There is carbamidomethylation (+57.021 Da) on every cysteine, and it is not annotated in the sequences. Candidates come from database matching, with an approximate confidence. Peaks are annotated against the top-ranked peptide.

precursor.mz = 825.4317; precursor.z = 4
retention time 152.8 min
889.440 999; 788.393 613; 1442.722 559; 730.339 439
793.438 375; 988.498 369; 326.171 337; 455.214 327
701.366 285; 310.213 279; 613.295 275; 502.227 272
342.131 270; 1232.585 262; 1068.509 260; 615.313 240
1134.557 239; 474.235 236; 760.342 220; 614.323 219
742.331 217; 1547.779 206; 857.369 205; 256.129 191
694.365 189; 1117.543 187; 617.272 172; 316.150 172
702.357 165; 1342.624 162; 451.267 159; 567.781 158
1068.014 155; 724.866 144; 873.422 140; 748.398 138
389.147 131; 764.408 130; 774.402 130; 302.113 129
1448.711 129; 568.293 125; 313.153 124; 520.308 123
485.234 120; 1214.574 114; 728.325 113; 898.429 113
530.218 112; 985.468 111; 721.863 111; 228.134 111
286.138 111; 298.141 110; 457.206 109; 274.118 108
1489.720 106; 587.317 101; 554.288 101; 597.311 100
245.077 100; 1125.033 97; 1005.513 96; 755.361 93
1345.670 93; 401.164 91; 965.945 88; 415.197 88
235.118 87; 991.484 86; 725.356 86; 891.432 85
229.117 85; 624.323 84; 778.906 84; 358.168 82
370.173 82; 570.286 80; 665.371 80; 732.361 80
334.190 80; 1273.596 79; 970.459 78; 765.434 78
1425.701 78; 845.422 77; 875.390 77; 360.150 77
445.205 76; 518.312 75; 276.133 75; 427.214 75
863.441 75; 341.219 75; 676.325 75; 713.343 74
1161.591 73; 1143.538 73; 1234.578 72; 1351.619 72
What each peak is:
889.440,y7
788.393,y6
1442.722,y12
793.438,b7
988.498,y8
326.171,internal PID
455.214,internal PDEL
701.366,y5
310.213,internal PVL
342.131,internal PDE
1232.585,y10
615.313,b11-H2O 2+
1134.557,b10
614.323,y4
1547.779,b14
694.365,internal PHLAFQ
1117.543,y9
451.267,y3
567.781,b10 2+
724.866,b13 2+
774.402,b14 2+
1448.711,b13
1214.574,y10-H2O
721.863,y12 2+
597.311,y4-NH3
1005.513,b9
1345.670,y11
624.323,b11 2+
665.371,b6
334.190,b3
1425.701,y12-NH3
518.312,b5
863.441,b16-H2O 2+
713.343,y12-NH3 2+
Peptide: VPHLAFQPDELSNVPVLPIDEVTSSYYLR
How sure: confident, 99%
Runners-up: -
Mods: none
Theoretical neutral mass: 3297.6921 Da
Precursor error: +1.7 ppm
Bonds covered: 19 of 28
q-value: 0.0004
Source protein: Homoserine dehydrogenase (thrA, Q1LLY1)
Position in protein: 329-357
Organism: Cupriavidus metallidurans
Measured neutral mass: 3297.698 Da
Residues the ladder does not order: V1-H3, L4-A5, P8-D9, S12-N13, P15-L17, Y27-R29

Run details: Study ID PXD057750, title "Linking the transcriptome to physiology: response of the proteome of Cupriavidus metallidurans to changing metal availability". Source species: Cupriavidus metallidurans CH34. Recorded for this sample: medium: Tris-buffered mineral salt medium with sodium gluconate. The enzyme used for digestion was trypsin. Fragmentation: HCD; instrument: Orbitrap Exploris 480.